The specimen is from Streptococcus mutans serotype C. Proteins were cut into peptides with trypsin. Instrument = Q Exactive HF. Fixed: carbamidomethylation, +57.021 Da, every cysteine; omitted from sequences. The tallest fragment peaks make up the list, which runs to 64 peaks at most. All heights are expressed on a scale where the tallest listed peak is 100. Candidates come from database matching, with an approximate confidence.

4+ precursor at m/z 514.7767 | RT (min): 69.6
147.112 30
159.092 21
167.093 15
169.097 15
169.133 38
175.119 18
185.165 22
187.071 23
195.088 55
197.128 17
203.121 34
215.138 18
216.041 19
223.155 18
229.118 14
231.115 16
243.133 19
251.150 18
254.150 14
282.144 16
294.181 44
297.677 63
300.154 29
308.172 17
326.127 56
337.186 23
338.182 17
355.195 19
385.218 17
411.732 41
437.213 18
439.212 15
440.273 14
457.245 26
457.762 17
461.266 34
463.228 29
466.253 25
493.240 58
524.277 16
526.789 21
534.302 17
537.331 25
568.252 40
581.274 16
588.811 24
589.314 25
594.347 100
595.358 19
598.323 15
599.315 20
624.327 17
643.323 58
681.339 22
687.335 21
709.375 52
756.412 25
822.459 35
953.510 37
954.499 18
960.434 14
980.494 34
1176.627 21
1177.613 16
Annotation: y1 = 147.11, y2 = 294.18, y3 = 457.25, y4 = 643.32, y5 = 756.41, y7 = 980.49, y9 = 1176.63, y9++ = 588.81, y10++ = 624.33, b3 = 326.13, b4 = 439.21, b5 = 568.25, b6 = 681.34, y16-NH3++ = 954.50, internal GHI = 308.17, internal SHI = 338.18, internal APVS = 355.20, internal GHIE = 437.21, internal PVSHI = 534.30, immonium W = 159.09, y9++ iso1 = 589.31
Best match: MGHIELKAPVSHIWYFK, probability 99%
Mods: none; Formula: C99H146N24O22S; Error: +0.6 ppm; Cleavages seen: 12 of 16; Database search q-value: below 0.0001; Protein match: DNA-directed RNA polymerase subunit beta' (rpoC, Q8DS47); Residues: 92-108; Order not shown by the fragments: M1-H3, P9-V10, S11-H12
Further peaks fit a co-eluting peptide: EGLMTTIHAYTGDQMVLDGPHRK (5+, m/z 514.85): b2 = 187.07, b3 = 300.15, y3 = 440.27, y5 = 594.35, y6 = 709.38, y7 = 822.46